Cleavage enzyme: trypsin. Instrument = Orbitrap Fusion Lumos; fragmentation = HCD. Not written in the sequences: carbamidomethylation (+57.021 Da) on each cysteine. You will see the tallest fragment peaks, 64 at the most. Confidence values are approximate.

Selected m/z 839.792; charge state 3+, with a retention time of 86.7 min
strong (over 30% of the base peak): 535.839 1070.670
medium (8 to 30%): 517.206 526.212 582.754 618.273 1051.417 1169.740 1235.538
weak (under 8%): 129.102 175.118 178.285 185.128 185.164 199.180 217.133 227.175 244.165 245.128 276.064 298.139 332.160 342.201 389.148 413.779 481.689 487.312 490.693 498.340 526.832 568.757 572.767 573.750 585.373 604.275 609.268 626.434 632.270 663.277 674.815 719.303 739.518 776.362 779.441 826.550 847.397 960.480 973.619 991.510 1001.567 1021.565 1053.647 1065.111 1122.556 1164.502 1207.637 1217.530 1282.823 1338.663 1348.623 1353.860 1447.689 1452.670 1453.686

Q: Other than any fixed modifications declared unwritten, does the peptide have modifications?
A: No, none to report.

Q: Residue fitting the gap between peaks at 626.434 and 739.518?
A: Here the gap is 113.084, a match for leucine or isoleucine (L/I) with its residue mass of 113.084.

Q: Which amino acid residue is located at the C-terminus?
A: R (arginine).

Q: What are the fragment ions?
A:
ion	m/z
y1	175.118
int. AL	185.128
int. LL-CO	199.180
int. PF-CO	217.133
int. LL	227.175
int. PF	245.128
b2	276.064
int. PFS	332.160
b3	389.148
y7++	413.779
b8-H2O++	481.689
y8++	487.312
b8++	490.693
y4	498.340
b9-H2O++	517.206
b9++	526.212
y9-H2O++	526.832
y9++	535.839
b10-H2O++	573.750
b10++	582.754
y10++	585.373
a5	604.275
b11-H2O++	609.268
b11++	618.273
y5	626.434
b5	632.270
b12++	674.815
y6	739.518
y7	826.550
y8	973.619
b9	1051.417
y9-NH3	1053.647
y19++	1065.111
y9	1070.670
b10	1164.502
y10	1169.740
b11-H2O	1217.530
b11	1235.538
y11	1282.823
b12	1348.623
y12	1353.860
b13	1447.689

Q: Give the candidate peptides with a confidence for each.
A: DCIKDCTSALALVPFSIKPLLR
Estimated probability: 99%